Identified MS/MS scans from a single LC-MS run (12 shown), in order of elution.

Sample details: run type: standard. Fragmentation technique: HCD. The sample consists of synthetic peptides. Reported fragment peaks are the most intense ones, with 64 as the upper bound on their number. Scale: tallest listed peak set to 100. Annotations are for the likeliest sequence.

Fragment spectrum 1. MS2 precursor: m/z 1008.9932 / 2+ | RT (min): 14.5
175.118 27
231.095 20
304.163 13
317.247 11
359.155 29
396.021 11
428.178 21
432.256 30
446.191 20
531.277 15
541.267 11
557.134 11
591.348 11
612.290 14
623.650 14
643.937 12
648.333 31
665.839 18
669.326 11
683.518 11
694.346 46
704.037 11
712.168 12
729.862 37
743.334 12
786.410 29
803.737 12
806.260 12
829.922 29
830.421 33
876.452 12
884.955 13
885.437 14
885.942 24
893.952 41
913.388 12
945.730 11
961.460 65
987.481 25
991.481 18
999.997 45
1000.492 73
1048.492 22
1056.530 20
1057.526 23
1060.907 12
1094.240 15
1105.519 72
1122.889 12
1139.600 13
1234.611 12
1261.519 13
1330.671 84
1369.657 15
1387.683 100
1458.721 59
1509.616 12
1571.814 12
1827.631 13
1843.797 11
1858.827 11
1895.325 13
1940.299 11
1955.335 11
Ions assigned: [(175.118, "y1+ +R"), (304.163, "y2+ +E"), (432.256, "y3+ +K"), (648.333, "y5+ +SE"), (961.460, "y8+ +PSE"), (1048.492, "y9+ +S"), (1105.519, "y10+ +G"), (1330.671, "y12+ +PK"), (665.839, "y12++"), (1387.683, "y13+ +G"), (694.346, "y13++"), (1458.721, "y14+ +A"), (729.862, "y14++"), (1571.814, "y15+ +L"), (786.410, "y15++"), (829.922, "y16++ +S"), (893.952, "y17++ +Q"), (231.095, "b2+ +TE"), (359.155, "b3+ +Q"), (446.191, "b4+ +S"), (1056.530, "b11+"), (1369.657, "b14+ +PSE"), (884.955, "y17-H2O++"), (885.437, "y17-NH3++"), (428.178, "b4-H2O+"), (541.267, "b5-H2O+"), (612.290, "b6-H2O+"), (669.326, "b7-H2O+"), (999.997, "precursor-H2O++"), (1000.492, "precursor-NH3++"), (830.421, "y16++ M+1"), (885.942, "y17-NH3++ M+1"), (1057.526, "b11+ M+1")]
Top hit: TEQSLAGPKGSPSESEKER (99%)

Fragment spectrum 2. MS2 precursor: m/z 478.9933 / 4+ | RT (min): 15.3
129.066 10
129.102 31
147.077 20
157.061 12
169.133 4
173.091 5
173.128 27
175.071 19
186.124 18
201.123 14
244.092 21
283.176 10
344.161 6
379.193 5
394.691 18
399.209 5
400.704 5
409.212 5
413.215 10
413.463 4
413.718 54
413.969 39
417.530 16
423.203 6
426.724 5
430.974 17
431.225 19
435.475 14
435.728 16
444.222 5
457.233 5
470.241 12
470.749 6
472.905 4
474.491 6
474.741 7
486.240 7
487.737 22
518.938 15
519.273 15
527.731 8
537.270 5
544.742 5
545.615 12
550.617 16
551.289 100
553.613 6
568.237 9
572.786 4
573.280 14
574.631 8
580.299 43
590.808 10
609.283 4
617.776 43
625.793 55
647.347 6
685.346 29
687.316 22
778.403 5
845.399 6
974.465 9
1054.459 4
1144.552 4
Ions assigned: [(399.209, "y3+ +HSR"), (486.240, "y4+ +S"), (573.280, "y5+ +S"), (687.316, "y6+ +N"), (344.161, "y6++"), (400.704, "y7++ +L"), (444.222, "y8++ +S"), (974.465, "y9+ +S"), (487.737, "y9++"), (537.270, "y10++ +V"), (572.786, "y11++ +A"), (685.346, "y13++ +PQ"), (457.233, "y13+++"), (518.938, "y15+++ +GK"), (551.289, "y16+++ +P"), (413.718, "y16++++"), (580.299, "y17+++ +S"), (435.475, "y17++++"), (175.071, "b2+ +SS"), (470.241, "b10++"), (157.061, "b2-H2O+"), (244.092, "b3-H2O+"), (147.077, "a2+"), (474.491, "precursor-H2O++++"), (474.741, "precursor-NH3++++"), (173.128, "internal SL-CO"), (186.124, "internal GK"), (201.123, "internal SL"), (283.176, "internal PGK"), (413.969, "y16++++ M+1"), (435.728, "y17++++ M+1"), (519.273, "y15+++ M+1")]
Top hit: SSSPGKPQAVSSLNSSHSR (99%)

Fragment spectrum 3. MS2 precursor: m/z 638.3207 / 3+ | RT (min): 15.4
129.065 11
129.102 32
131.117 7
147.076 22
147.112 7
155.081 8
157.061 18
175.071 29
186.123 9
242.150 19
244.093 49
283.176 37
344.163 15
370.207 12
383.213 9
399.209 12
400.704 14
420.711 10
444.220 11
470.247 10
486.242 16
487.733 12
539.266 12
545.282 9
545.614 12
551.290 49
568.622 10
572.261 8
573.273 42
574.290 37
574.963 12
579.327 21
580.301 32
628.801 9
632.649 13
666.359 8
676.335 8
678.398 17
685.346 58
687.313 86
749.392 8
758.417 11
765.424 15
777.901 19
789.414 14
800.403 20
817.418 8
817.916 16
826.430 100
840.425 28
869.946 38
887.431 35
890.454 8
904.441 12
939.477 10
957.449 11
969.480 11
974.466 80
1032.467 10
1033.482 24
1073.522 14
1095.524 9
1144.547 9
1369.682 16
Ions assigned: [(399.209, "y3+ +HSR"), (486.242, "y4+ +S"), (573.273, "y5+ +S"), (687.313, "y6+ +N"), (344.163, "y6++"), (800.403, "y7+ +L"), (400.704, "y7++"), (887.431, "y8+ +S"), (444.220, "y8++"), (974.466, "y9+ +S"), (487.733, "y9++"), (1073.522, "y10+ +V"), (1369.682, "y13+ +PQA"), (685.346, "y13++"), (749.392, "y14++ +K"), (777.901, "y15++ +G"), (826.430, "y16++ +P"), (551.290, "y16+++"), (869.946, "y17++ +S"), (580.301, "y17+++"), (175.071, "b2+ +SS"), (840.425, "b9+"), (420.711, "b9++"), (939.477, "b10+ +V"), (470.247, "b10++"), (957.449, "y9-NH3+"), (676.335, "y13-H2O++"), (817.418, "y16-H2O++"), (817.916, "y16-NH3++"), (157.061, "b2-H2O+"), (244.093, "b3-H2O+"), (147.076, "a2+"), (632.649, "precursor-NH3+++"), (155.081, "internal PG"), (186.123, "internal GK"), (283.176, "internal PGK"), (370.207, "internal SPGK"), (579.327, "internal PGKPQA")]
Top hit: SSSPGKPQAVSSLNSSHSR (99%)

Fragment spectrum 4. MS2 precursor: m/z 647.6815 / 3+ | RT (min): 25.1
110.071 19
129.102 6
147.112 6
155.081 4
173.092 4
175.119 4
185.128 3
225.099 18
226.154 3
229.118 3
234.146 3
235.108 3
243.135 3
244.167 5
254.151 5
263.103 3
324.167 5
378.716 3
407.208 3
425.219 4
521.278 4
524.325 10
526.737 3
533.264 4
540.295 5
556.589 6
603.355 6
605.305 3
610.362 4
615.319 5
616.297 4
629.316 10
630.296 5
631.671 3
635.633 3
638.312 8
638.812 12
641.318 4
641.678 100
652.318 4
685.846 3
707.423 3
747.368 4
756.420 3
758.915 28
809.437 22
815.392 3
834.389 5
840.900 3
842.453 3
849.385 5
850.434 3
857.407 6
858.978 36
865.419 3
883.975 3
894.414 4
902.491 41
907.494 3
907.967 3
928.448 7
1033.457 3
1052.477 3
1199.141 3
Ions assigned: [(175.119, "y1+ +R"), (610.362, "y6+"), (707.423, "y7+ +P"), (524.325, "y10++ +LAR"), (758.915, "y15++"), (809.437, "y16++ +T"), (858.978, "y17++ +V"), (902.491, "y18++ +S"), (225.099, "b2+ +HS"), (324.167, "b3+ +V"), (425.219, "b4+ +T"), (883.975, "b18++"), (407.208, "b4-H2O+"), (641.678, "precursor-H2O+++"), (185.128, "internal LA"), (229.118, "internal DL"), (110.071, "imm(H)")]
Top hit: HSVTPAEGDLARPVPPAAR (90%)

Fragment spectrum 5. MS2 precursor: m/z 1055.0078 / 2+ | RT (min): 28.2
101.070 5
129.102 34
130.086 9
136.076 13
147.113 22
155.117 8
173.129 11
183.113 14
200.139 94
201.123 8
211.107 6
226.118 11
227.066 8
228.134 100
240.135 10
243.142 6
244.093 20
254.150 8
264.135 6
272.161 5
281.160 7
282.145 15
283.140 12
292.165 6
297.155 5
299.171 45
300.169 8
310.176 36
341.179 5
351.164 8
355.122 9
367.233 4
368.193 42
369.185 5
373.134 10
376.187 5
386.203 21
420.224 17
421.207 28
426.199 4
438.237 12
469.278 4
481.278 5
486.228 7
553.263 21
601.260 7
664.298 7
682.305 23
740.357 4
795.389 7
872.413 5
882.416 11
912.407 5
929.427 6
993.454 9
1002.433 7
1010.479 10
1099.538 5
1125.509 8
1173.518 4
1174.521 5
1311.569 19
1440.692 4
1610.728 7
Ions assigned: [(147.113, "y1+ +K"), (310.176, "y2+ +Y"), (438.237, "y3+ +Q"), (553.263, "y4+ +D"), (682.305, "y5+ +E"), (795.389, "y6+ +I"), (882.416, "y7+ +S"), (1010.479, "y8+ +Q"), (1125.509, "y9+ +D"), (1311.569, "y11+ +GE"), (1610.728, "y14+ +GNK"), (228.134, "b2+ +NL"), (299.171, "b3+ +A"), (386.203, "b4+ +S"), (1099.538, "b11+"), (129.102, "y1-H2O+"), (130.086, "y1-NH3+"), (292.165, "y2-H2O+"), (420.224, "y3-H2O+"), (421.207, "y3-NH3+"), (664.298, "y5-H2O+"), (993.454, "y8-NH3+"), (211.107, "b2-NH3+"), (281.160, "b3-H2O+"), (282.145, "b3-NH3+"), (368.193, "b4-H2O+"), (481.278, "b5-H2O+"), (200.139, "a2+"), (173.129, "internal SI-CO"), (183.113, "internal SI-H2O"), (201.123, "internal SI"), (244.093, "internal DQ"), (254.150, "internal LAS-H2O"), (272.161, "internal LAS"), (300.169, "internal GNK"), (355.122, "internal EDQ-H2O"), (373.134, "internal EDQ"), (101.070, "imm(Q)"), (136.076, "imm(Y)")]
Top hit: NLASIGNKGEDQSIEDQYK (99%)

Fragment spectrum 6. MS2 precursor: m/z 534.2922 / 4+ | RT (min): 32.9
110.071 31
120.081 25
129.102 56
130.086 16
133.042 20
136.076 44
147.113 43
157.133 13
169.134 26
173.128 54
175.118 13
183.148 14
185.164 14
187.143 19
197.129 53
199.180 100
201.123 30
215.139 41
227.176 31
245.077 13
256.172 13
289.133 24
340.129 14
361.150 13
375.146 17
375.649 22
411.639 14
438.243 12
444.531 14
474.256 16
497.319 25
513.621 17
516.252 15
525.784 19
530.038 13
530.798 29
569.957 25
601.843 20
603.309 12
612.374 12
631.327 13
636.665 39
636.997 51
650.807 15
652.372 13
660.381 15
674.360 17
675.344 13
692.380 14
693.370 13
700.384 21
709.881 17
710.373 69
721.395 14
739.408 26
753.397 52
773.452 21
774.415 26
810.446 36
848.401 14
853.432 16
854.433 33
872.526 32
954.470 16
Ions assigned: [(147.113, "y1+ +K"), (652.372, "y6+"), (739.408, "y7+ +S"), (810.446, "y8+ +A"), (474.256, "y9++ +H"), (530.798, "y10++ +L"), (710.373, "y13++ +PFD"), (774.415, "y14++ +K"), (854.433, "y15++ +C[+57.0215]"), (569.957, "y15+++"), (636.665, "y17+++ +TV"), (674.360, "y18+++ +L"), (227.176, "b2+ +LL"), (129.102, "y1-H2O+"), (130.086, "y1-NH3+"), (201.123, "y4-NH3++"), (721.395, "y7-H2O+"), (199.180, "a2+"), (530.038, "precursor-NH3++++"), (110.071, "imm(H)"), (120.081, "imm(F)"), (133.042, "imm(C(cam))"), (636.997, "y17+++ M+1")]
Top hit: LLTVC[+57.0215]KPFDLHASPHASIK (99%)

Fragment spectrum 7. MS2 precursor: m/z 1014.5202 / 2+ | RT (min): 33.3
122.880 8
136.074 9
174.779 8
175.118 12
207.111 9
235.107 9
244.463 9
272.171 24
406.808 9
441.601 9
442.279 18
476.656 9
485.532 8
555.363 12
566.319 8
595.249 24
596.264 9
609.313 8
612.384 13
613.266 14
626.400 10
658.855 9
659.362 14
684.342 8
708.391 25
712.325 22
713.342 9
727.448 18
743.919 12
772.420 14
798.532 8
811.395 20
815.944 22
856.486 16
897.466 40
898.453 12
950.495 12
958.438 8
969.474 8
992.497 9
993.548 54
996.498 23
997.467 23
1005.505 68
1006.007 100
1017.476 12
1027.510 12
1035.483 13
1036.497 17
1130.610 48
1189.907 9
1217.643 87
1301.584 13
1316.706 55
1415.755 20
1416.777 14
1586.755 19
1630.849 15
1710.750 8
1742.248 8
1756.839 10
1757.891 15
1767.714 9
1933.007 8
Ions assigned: [(175.118, "y1+ +R"), (272.171, "y2+ +P"), (442.279, "y4+ +GL"), (555.363, "y5+ +L"), (626.400, "y6+ +A"), (727.448, "y7+ +T"), (856.486, "y8+ +E"), (993.548, "y9+ +H"), (1130.610, "y10+ +H"), (1217.643, "y11+ +S"), (609.313, "y11++"), (1316.706, "y12+ +V"), (658.855, "y12++"), (1415.755, "y13+ +V"), (708.391, "y13++"), (743.919, "y14++ +A"), (772.420, "y15++ +G"), (1630.849, "y16+ +S"), (815.944, "y16++"), (897.466, "y17++ +Y"), (235.107, "b2+ +SF"), (613.266, "b6+"), (712.325, "b7+ +V"), (811.395, "b8+ +V"), (1035.483, "b10+ +SH"), (1301.584, "b12+ +HE"), (1586.755, "b15+ +TAL"), (1756.839, "b17+ +GL"), (595.249, "b6-H2O+"), (1017.476, "b10-H2O+"), (207.111, "a2+"), (1005.505, "precursor-H2O++"), (1006.007, "precursor-NH3++"), (136.074, "imm(Y)"), (659.362, "y12++ M+1")]
Top hit: SFYSGAVVSHHETALGLPR (99%)

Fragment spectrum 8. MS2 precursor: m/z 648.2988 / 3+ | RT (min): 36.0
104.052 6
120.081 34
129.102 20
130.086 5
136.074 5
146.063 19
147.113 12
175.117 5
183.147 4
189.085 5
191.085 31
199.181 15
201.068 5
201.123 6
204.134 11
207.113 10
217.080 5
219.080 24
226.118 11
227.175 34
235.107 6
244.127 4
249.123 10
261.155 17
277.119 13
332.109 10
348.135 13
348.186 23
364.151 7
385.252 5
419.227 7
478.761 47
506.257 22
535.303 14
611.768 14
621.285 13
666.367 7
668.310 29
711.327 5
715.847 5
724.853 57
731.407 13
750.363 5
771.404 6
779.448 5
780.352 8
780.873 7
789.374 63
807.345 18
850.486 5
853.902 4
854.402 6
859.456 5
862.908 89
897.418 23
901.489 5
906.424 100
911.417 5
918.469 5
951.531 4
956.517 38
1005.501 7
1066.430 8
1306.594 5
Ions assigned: [(147.113, "y1+ +K"), (204.134, "y2+ +G"), (261.155, "y3+ +G"), (348.186, "y4+ +S"), (419.227, "y5+ +A"), (506.257, "y6+ +S"), (621.285, "y7+ +D"), (807.345, "y9+ +GE"), (1066.430, "y12+ +GSD"), (611.768, "y13++ +R"), (668.310, "y14++ +L"), (724.853, "y15++ +I"), (789.374, "y16++ +E"), (862.908, "y17++ +F"), (906.424, "y18++ +S"), (219.080, "b2+ +MS"), (129.102, "y1-H2O+"), (130.086, "y1-NH3+"), (244.127, "y3-NH3+"), (715.847, "y15-H2O++"), (853.902, "y17-H2O++"), (854.402, "y17-NH3++"), (897.418, "y18-H2O++"), (201.068, "b2-H2O+"), (348.135, "b3-H2O+"), (859.456, "b7-H2O+"), (191.085, "a2+"), (199.181, "internal IL-CO"), (207.113, "internal SF-CO"), (227.175, "internal IL"), (235.107, "internal SF"), (249.123, "internal FE-CO"), (277.119, "internal FE"), (332.109, "internal EDS"), (364.151, "internal SFE"), (104.052, "imm(M)"), (120.081, "imm(F)")]
Top hit: MSFEILRGSDGEDSASGGK (99%)

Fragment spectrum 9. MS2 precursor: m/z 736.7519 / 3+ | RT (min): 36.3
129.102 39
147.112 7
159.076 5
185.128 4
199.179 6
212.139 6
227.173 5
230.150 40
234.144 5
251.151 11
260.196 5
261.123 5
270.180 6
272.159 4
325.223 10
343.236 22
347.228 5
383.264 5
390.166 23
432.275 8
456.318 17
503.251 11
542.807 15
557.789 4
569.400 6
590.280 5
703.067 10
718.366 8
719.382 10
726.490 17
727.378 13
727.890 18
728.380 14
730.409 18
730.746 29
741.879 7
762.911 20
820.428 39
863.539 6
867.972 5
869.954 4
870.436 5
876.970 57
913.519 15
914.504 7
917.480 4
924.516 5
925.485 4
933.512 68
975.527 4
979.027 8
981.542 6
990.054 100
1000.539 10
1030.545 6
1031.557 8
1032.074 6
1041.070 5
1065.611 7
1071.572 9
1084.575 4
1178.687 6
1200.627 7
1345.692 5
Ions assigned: [(147.112, "y1+ +K"), (260.196, "y2+ +I"), (726.490, "y6+"), (863.539, "y7+ +H"), (432.275, "y7++"), (1065.611, "y9+ +SD"), (1178.687, "y10+ +I"), (762.911, "y13++ +SC[+57.0215]V"), (820.428, "y14++ +D"), (876.970, "y15++ +L"), (933.512, "y16++ +L"), (990.054, "y17++ +L"), (703.067, "y18+++ +K"), (230.150, "b2+ +TK"), (343.236, "b3+ +L"), (456.318, "b4+ +L"), (569.400, "b5+ +L"), (1030.545, "b9+"), (1345.692, "b12+ +ISD"), (741.879, "b13++ +H"), (1031.557, "b18++"), (129.102, "y1-H2O+"), (867.972, "y15-H2O++"), (924.516, "y16-H2O++"), (981.542, "y17-NH3++"), (212.139, "b2-H2O+"), (325.223, "b3-H2O+"), (730.746, "precursor-H2O+++"), (199.179, "internal LL-CO"), (227.173, "internal LL")]
Top hit: TKLLLDSC[+57.0215]VISDHPKIQIK (99%)

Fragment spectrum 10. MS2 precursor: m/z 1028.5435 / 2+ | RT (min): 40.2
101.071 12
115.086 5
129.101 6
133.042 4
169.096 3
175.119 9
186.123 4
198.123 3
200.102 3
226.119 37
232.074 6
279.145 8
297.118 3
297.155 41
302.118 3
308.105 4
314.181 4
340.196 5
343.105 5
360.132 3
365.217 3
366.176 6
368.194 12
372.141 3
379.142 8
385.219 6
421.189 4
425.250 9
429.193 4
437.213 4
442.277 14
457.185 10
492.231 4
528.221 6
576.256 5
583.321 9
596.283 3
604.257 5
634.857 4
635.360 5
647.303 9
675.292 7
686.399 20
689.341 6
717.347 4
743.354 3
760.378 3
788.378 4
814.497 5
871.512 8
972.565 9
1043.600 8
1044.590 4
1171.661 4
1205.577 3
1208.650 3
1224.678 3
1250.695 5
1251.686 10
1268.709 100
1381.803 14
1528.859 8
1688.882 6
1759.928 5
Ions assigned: [(175.119, "y1+ +R"), (442.277, "y4+ +PGI"), (686.399, "y6+ +PF"), (814.497, "y7+ +K"), (871.512, "y8+ +G"), (972.565, "y9+ +T"), (1043.600, "y10+ +A"), (1171.661, "y11+ +Q"), (1268.709, "y12+ +P"), (634.857, "y12++"), (1381.803, "y13+ +L"), (1528.859, "y14+ +F"), (1688.882, "y15+ +C[+57.0215]"), (1759.928, "y16+ +A"), (169.096, "b2+ +AP"), (297.155, "b3+ +Q"), (368.194, "b4+ +A"), (528.221, "b5+ +C[+57.0215]"), (675.292, "b6+ +F"), (788.378, "b7+ +L"), (425.250, "y4-NH3+"), (1250.695, "y12-H2O+"), (1251.686, "y12-NH3+"), (279.145, "b3-H2O+"), (340.196, "a4+"), (760.378, "a7+"), (186.123, "internal GK"), (198.123, "internal PQ-CO"), (200.102, "internal QA"), (226.119, "internal PQ"), (232.074, "internal AC[+57.0215]"), (308.105, "internal C[+57.0215]F"), (360.132, "internal QAC[+57.0215]"), (379.142, "internal AC[+57.0215]F"), (421.189, "internal C[+57.0215]FL"), (457.185, "internal PQAC[+57.0215]"), (492.231, "internal AC[+57.0215]FL"), (583.321, "internal PQATGK"), (604.257, "internal PQAC[+57.0215]F"), (101.071, "imm(Q)"), (133.042, "imm(C(cam))"), (635.360, "y12++ M+1")]
Top hit: APQAC[+57.0215]FLPQATGKPFPGIR (99%)

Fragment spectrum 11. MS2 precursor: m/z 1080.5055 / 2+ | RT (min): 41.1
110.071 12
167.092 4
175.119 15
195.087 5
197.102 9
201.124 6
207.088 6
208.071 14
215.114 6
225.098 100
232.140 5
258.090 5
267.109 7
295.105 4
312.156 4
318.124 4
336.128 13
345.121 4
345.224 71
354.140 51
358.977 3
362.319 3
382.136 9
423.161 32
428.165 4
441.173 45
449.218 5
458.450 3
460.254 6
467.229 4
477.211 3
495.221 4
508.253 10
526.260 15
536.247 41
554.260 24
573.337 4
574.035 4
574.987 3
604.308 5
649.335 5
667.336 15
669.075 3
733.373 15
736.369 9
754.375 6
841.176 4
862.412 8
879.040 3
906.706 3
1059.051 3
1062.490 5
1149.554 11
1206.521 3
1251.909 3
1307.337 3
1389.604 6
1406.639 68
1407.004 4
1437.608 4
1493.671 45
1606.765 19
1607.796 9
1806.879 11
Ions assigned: [(175.119, "y1+ +R"), (232.140, "y2+ +G"), (345.224, "y3+ +L"), (460.254, "y4+ +D"), (573.337, "y5+ +L"), (733.373, "y6+ +C[+57.0215]"), (862.412, "y7+ +E"), (1149.554, "y10+ +STV"), (1406.639, "y12+ +PC[+57.0215]"), (1493.671, "y13+ +S"), (1606.765, "y14+ +L"), (1806.879, "y16+ +SL"), (225.098, "b2+ +SH"), (354.140, "b3+ +E"), (441.173, "b4+ +S"), (554.260, "b5+ +L"), (667.336, "b6+ +L"), (754.375, "b7+ +S"), (215.114, "y2-NH3+"), (1389.604, "y12-NH3+"), (207.088, "b2-H2O+"), (336.128, "b3-H2O+"), (423.161, "b4-H2O+"), (536.247, "b5-H2O+"), (649.335, "b6-H2O+"), (736.369, "b7-H2O+"), (197.102, "a2+"), (526.260, "a5+"), (201.124, "internal SL"), (258.090, "internal PC[+57.0215]"), (267.109, "internal HE"), (345.121, "internal SPC[+57.0215]"), (110.071, "imm(H)")]
Top hit: SHESLLSPC[+57.0215]STVEC[+57.0215]LDLGR (99%)

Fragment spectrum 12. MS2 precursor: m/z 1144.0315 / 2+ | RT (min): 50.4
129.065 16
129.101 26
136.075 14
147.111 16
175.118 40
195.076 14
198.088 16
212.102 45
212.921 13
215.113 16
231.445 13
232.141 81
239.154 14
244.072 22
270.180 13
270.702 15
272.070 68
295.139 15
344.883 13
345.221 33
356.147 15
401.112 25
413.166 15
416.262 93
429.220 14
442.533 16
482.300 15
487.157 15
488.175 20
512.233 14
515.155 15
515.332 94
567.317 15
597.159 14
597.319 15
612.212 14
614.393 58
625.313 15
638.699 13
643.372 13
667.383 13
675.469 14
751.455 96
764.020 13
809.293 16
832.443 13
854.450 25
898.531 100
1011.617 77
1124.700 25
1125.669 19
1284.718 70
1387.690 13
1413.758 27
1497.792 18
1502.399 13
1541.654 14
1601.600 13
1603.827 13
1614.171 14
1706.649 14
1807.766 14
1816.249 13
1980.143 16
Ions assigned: [(175.118, "y1+ +R"), (232.141, "y2+ +G"), (345.221, "y3+ +I"), (416.262, "y4+ +A"), (515.332, "y5+ +V"), (614.393, "y6+ +V"), (751.455, "y7+ +H"), (898.531, "y8+ +F"), (1011.617, "y9+ +L"), (1124.700, "y10+ +I"), (1284.718, "y11+ +C[+57.0215]"), (1413.758, "y12+ +E"), (215.113, "y2-NH3+"), (272.070, "b2-NH3+"), (401.112, "b3-NH3+"), (515.155, "b4-NH3+"), (612.212, "b5-NH3+"), (212.102, "internal NP"), (270.180, "internal VVA")]
Top hit: QC[+57.0215]ENPNMEC[+57.0215]ILFHVVAIGR (90%)